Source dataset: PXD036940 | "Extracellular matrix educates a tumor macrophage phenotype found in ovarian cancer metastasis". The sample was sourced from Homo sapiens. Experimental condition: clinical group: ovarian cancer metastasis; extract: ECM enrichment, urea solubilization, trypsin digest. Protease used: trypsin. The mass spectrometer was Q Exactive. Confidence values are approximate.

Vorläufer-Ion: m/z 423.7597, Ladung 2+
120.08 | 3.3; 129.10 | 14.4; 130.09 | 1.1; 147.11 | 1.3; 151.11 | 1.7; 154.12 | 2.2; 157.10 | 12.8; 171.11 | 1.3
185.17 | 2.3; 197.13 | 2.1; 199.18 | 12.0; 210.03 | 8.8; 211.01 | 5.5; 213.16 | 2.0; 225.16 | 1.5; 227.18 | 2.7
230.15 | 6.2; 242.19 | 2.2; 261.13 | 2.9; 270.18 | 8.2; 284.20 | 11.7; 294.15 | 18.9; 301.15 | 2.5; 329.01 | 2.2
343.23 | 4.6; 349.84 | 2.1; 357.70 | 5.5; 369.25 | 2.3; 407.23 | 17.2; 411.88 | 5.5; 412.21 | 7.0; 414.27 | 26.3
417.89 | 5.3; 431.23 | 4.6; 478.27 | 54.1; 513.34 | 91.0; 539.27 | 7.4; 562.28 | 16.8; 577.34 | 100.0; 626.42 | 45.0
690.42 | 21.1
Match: [+43.0058]-LIVALM[+15.9949]K
ID confidence: probable, 90%
Could also be: none found
PTMs: carbamylation on the N-terminus and oxidation on M6; Molecular formula: C38H71N9O10S; Monoisotopic mass: 845.5045 Da; Precursor error: +0.5 ppm; Explained intensity: 74%; Bonds covered: 6 of 6; Stretches of unproven order: none
Marked peaks: 147.11 (y1 +K), 294.15 (y2 +M[+15.9949]), 407.23 (y3 +L), 478.27 (y4 +A), 577.34 (y5 +V), 690.42 (y6 +I), 157.10 (b1 +[+43.0058]-L), 270.18 (b2 +I), 369.25 (b3 +V), 130.09 (y1-NH3), 230.15 (y2-CH4SO), 343.23 (y3-CH4SO), 414.27 (y4-CH4SO), 513.34 (y5-CH4SO), 129.10 (a1), 242.19 (a2), 171.11 (int VA), 185.17 (int IV-CO), 213.16 (int IV), 261.13 (int LM[+15.9949]), 284.20 (int IVA), 431.23 (int VALM[+15.9949])